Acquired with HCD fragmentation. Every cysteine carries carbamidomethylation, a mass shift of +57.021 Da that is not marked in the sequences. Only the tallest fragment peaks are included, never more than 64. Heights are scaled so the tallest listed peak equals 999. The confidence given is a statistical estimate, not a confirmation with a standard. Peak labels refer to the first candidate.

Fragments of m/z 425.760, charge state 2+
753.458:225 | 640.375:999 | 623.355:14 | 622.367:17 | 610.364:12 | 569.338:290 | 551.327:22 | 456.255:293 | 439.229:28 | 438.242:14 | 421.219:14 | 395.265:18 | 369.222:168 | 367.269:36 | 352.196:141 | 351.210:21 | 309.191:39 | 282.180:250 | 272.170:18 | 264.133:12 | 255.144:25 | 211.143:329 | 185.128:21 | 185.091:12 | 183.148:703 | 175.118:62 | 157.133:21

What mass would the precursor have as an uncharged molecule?
849.505 Da; that is (m/z − 1.00728) times 2.

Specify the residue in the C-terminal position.
Arginine [R].

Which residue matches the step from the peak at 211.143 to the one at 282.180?
Gap 71.037: alanine (A), residue mass 71.037.

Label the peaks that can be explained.
175.118 = y1 +R | 272.170 = y2 +P | 369.222 = y3 +P | 456.255 = y4 +S | 569.338 = y5 +L | 640.375 = y6 +A | 753.458 = y7 +L | 211.143 = b2 +PL | 282.180 = b3 +A | 395.265 = b4 +L | 255.144 = y2-NH3 | 351.210 = y3-H2O | 352.196 = y3-NH3 | 438.242 = y4-H2O | 439.229 = y4-NH3 | 551.327 = y5-H2O | 622.367 = y6-H2O | 623.355 = y6-NH3 | 183.148 = a2 | 367.269 = a4 | 157.133 = internal-LA-CO | 185.091 = internal-SP | 185.128 = internal-LA

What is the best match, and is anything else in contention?
PLALSPPR (near certain)